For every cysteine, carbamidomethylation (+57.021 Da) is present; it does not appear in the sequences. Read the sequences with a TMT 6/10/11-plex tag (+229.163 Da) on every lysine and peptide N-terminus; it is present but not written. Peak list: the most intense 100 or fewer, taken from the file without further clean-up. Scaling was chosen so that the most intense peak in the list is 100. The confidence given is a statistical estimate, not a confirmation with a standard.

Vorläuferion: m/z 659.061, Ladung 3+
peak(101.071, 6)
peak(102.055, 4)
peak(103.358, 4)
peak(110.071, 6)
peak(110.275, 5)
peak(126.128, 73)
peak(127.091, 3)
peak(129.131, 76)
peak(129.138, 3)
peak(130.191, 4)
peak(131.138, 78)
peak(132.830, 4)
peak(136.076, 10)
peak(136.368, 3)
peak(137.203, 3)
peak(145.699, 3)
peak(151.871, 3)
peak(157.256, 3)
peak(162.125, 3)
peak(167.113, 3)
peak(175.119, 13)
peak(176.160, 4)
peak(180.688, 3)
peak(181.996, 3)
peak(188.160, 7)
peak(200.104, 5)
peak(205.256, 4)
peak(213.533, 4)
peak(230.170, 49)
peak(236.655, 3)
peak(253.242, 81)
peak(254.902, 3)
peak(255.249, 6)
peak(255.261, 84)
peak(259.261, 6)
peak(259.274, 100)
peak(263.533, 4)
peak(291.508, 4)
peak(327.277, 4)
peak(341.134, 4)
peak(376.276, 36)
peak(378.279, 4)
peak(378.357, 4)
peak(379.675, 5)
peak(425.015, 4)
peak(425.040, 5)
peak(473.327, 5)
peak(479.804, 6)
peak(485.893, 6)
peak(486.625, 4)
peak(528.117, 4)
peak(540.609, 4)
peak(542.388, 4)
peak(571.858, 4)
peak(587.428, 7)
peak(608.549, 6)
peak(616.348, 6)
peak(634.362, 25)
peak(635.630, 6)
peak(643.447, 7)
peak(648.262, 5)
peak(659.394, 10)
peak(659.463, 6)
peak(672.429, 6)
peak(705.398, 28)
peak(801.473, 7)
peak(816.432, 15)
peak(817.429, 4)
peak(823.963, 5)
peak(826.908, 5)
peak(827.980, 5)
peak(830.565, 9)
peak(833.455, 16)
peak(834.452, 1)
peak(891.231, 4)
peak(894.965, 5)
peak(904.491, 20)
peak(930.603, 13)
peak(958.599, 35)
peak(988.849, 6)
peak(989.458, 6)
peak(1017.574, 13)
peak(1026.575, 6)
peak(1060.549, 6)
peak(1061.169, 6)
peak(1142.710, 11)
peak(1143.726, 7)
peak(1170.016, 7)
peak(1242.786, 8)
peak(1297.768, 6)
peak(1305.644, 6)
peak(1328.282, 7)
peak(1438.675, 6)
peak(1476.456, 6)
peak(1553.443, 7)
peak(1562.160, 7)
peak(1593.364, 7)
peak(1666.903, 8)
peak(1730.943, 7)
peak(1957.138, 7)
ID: KLEEIAQAEEK, probability 99%
Elemental formula: C79[13C]12H154N17[15N]3O27; Monoisotopic mass: 1974.1606 Da; Explained intensity: 44%; Protein: DUF4200 domain-containing protein (MGAL_10B056107, A0A8B6DZX5); Residues: 173-183; Species: Mytilus galloprovincialis; Measured neutral mass: 1974.161 Da; Order taken from the database: L2-E4
Marked peaks:
ion	m/z
reporter	131.138
reporter	129.131
reporter	126.128
cleaved tag	230.170
y1	376.276
b4	958.599
y4	705.398
y3	634.362
y6	904.491
y5	833.455
y5-NH3	816.432
y7	1017.574
a4	930.603
b6	1142.710
b1	587.428
b4++	479.804
y3-H2O	616.348
imm Q	101.071
b6++	571.858
y5-NH3 M+1	817.429
imm E	102.055
reporter	129.138
y5 M+1	834.452

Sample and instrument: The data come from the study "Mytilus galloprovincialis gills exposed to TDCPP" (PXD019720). The analysed material came from Mytilus galloprovincialis. Protein cleavage by trypsin. MS used: LTQ Orbitrap Elite.